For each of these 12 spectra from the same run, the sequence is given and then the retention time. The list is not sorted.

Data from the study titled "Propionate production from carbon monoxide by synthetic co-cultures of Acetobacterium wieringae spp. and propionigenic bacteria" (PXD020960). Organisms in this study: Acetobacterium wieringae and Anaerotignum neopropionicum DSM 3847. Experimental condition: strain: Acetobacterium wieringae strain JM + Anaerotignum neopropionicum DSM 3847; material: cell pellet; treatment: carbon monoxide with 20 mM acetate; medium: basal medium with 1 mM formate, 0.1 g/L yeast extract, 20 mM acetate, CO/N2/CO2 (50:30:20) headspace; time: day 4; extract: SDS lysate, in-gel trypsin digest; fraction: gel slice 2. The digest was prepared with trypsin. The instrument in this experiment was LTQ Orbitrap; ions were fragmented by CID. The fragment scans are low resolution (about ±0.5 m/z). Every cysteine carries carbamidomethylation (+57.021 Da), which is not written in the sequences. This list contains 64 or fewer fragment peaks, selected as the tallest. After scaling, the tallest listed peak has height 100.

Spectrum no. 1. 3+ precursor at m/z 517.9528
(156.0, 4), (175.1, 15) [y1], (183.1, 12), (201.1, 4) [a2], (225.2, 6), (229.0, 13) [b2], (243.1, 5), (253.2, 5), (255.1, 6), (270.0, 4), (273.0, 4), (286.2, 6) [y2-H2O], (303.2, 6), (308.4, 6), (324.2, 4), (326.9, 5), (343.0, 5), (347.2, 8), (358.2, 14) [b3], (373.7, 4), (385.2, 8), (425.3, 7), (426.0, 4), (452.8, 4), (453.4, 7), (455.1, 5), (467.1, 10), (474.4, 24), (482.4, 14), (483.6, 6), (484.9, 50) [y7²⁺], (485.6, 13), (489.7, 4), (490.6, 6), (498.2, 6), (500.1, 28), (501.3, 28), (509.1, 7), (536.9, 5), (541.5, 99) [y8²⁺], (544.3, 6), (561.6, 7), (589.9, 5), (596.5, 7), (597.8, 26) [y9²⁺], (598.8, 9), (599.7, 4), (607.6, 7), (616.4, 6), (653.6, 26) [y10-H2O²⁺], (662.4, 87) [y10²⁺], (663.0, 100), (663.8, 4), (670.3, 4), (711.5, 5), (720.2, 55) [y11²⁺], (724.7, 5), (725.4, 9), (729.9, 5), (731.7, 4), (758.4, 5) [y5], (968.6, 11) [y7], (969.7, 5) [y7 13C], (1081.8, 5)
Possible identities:
- LDELLPLYYKER 0.99
Recorded at 33.9 min

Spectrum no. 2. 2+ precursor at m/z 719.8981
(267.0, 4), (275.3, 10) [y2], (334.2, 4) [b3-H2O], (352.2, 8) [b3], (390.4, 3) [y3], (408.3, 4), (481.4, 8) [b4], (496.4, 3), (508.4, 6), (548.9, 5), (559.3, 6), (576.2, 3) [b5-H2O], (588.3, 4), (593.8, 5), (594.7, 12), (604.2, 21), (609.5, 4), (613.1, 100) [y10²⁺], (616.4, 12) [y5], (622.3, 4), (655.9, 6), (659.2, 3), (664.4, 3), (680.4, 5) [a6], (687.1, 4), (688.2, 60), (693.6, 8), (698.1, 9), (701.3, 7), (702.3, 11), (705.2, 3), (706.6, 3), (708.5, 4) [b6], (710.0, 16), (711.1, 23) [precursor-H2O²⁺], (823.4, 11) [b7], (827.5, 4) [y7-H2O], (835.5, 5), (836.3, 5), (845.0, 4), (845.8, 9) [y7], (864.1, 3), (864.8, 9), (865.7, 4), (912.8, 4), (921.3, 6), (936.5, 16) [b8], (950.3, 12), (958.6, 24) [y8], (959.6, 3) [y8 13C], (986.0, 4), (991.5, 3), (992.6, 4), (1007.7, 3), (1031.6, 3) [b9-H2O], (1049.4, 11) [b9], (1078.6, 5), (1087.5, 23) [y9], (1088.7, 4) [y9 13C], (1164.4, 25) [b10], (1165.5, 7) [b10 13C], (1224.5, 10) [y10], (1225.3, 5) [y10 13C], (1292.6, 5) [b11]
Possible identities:
- TIHEINDLLDKK 0.99
Recorded at 23.1 min

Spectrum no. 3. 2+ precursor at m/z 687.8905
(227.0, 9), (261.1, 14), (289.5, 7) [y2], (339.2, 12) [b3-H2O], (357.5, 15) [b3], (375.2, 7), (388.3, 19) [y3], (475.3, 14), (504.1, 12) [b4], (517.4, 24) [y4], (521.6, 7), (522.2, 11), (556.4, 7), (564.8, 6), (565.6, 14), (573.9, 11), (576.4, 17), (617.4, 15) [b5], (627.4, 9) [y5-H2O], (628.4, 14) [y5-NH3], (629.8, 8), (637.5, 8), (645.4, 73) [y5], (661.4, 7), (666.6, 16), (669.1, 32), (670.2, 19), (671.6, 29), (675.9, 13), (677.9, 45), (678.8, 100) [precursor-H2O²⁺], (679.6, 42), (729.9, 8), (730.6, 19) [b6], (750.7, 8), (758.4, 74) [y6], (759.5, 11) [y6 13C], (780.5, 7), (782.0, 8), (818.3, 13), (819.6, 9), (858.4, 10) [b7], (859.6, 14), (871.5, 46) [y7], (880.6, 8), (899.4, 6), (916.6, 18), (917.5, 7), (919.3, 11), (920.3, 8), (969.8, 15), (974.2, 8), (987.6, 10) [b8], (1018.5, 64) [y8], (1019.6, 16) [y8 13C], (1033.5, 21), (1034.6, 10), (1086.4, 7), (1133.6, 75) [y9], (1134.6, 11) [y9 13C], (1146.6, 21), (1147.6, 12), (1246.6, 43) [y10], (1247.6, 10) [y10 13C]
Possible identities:
- KLDFLIQEVNR 0.99
Recorded at 31.9 min

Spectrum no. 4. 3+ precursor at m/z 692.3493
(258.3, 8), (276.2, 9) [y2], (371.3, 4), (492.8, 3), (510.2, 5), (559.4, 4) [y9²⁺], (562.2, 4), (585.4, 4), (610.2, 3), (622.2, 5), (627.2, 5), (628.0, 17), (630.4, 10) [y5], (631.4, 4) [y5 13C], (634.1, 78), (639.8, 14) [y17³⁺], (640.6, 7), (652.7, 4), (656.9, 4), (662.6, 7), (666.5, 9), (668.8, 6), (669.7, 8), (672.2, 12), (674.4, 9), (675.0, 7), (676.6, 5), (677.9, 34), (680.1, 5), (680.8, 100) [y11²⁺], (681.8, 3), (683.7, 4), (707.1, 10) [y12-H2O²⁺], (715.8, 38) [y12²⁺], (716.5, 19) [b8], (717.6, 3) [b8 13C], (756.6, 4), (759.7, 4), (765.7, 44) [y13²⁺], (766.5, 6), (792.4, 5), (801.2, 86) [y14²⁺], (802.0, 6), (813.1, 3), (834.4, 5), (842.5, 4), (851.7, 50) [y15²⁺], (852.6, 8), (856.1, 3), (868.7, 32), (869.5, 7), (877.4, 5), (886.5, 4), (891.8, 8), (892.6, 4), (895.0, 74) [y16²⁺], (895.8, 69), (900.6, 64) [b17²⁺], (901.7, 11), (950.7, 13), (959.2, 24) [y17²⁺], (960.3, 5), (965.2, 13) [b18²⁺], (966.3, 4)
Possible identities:
- ASQSTAVANQTKEEPKEEK 0.99
Recorded at 8.1 min

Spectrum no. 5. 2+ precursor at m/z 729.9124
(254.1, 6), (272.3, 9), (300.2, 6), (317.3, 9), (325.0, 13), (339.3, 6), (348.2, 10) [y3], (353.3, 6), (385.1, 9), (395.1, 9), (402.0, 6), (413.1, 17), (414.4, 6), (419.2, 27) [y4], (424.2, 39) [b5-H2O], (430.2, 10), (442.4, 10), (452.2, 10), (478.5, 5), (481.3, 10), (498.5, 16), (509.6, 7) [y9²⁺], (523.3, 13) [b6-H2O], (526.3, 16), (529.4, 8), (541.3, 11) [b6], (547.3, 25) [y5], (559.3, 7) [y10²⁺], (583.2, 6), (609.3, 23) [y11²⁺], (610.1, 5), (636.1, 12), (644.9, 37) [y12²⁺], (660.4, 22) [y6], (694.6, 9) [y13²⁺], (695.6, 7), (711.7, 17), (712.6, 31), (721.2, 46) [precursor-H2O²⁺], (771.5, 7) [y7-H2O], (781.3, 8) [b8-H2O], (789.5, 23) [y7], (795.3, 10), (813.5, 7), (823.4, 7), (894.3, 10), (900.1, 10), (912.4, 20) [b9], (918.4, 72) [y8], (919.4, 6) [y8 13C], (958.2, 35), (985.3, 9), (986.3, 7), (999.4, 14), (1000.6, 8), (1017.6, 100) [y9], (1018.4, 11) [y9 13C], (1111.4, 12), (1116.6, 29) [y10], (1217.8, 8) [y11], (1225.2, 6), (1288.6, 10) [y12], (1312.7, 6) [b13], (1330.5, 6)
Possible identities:
- AVATVVEELKANSK 0.99
Recorded at 24.0 min

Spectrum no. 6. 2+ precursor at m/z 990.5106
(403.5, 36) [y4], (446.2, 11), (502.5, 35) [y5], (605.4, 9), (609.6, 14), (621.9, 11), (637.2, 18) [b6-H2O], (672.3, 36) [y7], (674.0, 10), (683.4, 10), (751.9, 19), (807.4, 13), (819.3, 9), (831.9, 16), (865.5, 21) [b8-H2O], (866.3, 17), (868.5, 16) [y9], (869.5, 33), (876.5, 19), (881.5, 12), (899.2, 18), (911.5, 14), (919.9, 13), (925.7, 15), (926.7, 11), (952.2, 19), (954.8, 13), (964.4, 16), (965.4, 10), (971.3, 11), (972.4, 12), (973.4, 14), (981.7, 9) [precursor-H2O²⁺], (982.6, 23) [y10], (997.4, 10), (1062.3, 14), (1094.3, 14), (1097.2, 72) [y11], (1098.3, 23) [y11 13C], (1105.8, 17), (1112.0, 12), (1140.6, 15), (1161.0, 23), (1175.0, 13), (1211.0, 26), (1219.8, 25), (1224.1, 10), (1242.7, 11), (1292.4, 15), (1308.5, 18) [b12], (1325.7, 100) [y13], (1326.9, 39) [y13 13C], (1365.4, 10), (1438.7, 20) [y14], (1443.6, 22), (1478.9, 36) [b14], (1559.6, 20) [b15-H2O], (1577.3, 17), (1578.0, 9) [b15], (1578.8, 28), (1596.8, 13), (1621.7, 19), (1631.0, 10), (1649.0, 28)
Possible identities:
- GGYYTIDLDNPVGLVAGQK 0.99
Recorded at 40.4 min

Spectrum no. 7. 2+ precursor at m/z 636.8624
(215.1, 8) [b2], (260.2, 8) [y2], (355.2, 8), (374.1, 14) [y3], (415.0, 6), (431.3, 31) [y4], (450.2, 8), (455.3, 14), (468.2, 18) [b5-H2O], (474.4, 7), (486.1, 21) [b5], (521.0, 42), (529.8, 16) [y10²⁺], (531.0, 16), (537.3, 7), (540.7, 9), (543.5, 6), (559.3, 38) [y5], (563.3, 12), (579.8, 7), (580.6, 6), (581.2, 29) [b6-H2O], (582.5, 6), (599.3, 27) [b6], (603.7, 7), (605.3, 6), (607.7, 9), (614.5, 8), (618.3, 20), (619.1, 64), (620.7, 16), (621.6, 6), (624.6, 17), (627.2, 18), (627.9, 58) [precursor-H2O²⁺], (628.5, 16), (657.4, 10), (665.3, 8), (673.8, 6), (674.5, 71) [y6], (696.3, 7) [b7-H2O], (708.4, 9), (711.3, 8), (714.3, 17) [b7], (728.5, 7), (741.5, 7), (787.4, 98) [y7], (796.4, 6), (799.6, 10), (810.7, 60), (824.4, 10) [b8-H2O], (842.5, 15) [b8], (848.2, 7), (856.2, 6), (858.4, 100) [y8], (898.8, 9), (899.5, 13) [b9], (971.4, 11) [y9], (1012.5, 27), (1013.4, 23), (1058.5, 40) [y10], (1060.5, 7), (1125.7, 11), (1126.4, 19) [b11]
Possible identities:
- LTSLALDQGNLK 0.99
Recorded at 24.7 min

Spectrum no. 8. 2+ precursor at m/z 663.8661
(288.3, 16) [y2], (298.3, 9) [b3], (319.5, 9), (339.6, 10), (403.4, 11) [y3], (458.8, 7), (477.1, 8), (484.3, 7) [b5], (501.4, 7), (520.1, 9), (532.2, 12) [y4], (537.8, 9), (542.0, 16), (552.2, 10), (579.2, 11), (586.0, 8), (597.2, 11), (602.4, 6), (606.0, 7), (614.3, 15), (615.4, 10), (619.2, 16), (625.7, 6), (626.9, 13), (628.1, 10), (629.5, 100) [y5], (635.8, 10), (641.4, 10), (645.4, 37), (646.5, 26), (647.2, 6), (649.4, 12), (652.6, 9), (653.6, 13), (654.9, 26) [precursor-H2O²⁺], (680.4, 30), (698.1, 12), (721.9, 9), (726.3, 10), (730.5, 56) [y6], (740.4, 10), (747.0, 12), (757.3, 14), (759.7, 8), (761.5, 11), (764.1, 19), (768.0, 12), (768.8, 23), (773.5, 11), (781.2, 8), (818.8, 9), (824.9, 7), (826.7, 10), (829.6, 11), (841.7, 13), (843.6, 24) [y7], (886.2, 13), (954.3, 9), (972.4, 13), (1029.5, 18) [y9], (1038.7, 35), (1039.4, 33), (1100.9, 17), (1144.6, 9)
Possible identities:
- LLAGELTPEDLR 0.99
Recorded at 31.1 min

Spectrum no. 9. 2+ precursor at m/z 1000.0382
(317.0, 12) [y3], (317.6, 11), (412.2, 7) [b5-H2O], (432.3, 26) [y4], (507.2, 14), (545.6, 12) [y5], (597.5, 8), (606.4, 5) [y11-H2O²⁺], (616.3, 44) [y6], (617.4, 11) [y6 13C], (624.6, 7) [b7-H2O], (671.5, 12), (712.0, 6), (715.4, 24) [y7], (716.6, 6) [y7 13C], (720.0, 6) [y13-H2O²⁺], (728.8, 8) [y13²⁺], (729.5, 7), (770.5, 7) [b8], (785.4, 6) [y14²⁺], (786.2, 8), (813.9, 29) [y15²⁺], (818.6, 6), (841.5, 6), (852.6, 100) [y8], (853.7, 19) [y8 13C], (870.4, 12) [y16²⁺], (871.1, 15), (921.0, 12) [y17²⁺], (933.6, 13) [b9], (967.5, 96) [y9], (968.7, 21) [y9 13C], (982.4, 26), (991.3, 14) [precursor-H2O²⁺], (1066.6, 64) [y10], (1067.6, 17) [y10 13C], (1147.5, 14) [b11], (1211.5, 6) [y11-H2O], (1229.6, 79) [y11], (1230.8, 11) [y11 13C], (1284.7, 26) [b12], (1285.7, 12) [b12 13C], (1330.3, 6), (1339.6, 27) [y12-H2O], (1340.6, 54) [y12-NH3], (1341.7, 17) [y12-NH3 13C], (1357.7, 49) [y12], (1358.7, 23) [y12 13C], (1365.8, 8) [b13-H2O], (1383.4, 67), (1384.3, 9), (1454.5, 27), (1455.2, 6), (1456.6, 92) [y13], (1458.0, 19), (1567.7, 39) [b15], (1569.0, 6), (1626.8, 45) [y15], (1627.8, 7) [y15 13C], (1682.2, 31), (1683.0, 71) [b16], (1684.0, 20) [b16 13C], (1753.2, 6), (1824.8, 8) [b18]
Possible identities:
- SATIGIVQYVDHVALDAAR 0.99
Recorded at 44.5 min

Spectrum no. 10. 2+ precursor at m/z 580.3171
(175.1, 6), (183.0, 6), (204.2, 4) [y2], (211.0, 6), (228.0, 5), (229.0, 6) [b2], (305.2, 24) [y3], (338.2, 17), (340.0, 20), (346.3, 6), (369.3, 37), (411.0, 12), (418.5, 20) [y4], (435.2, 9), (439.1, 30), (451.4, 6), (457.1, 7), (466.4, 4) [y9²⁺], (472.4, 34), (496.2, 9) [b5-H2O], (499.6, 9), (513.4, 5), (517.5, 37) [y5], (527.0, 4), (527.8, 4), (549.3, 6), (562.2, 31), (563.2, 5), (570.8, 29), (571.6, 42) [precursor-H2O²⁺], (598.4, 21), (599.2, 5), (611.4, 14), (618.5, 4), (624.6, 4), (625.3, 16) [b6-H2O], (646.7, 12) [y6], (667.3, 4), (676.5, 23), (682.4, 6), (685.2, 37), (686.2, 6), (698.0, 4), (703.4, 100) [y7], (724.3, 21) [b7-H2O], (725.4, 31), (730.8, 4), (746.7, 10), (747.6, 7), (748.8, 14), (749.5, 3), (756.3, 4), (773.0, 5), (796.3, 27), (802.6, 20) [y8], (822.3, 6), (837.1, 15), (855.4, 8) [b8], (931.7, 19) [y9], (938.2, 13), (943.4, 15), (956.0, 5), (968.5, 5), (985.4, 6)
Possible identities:
- EVEVGEVLTGK 0.99
Recorded at 25.5 min

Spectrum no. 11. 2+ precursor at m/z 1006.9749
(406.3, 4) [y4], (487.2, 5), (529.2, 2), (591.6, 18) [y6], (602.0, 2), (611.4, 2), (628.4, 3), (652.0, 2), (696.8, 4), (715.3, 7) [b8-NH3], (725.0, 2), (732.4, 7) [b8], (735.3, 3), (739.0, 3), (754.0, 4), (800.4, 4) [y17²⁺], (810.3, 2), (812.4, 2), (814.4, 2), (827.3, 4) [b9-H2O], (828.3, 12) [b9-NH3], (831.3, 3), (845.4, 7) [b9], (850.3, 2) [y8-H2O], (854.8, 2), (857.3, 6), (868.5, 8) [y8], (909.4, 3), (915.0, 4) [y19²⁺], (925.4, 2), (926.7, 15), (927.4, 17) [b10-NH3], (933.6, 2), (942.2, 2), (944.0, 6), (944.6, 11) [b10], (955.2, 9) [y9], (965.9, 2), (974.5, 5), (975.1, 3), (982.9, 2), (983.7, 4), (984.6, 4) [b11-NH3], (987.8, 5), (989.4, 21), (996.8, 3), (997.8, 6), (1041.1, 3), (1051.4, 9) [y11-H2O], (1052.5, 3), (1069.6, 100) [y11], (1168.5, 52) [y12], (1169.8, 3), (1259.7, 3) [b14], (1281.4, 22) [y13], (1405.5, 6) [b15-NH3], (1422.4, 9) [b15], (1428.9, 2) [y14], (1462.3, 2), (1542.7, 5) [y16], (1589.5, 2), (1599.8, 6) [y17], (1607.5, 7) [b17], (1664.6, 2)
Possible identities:
- ALDNGGGFIVGGSNYGQGSSR 0.99
Recorded at 26.9 min

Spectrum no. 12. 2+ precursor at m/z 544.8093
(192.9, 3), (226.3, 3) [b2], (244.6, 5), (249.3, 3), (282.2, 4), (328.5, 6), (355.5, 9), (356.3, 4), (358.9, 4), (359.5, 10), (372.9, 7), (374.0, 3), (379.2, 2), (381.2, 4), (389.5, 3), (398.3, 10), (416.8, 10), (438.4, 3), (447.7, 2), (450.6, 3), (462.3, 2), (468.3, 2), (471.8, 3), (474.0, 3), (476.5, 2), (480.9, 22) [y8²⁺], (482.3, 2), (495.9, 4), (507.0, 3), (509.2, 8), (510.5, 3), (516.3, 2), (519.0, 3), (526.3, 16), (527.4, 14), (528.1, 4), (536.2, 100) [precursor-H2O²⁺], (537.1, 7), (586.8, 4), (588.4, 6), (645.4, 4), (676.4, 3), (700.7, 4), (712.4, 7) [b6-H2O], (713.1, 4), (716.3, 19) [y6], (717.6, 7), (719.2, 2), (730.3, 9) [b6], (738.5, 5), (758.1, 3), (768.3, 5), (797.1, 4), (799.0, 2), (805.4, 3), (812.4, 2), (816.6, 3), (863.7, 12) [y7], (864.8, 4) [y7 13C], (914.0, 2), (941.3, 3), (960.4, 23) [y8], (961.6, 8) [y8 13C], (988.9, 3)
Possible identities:
- KPFELDAIR 0.95
Recorded at 25.0 min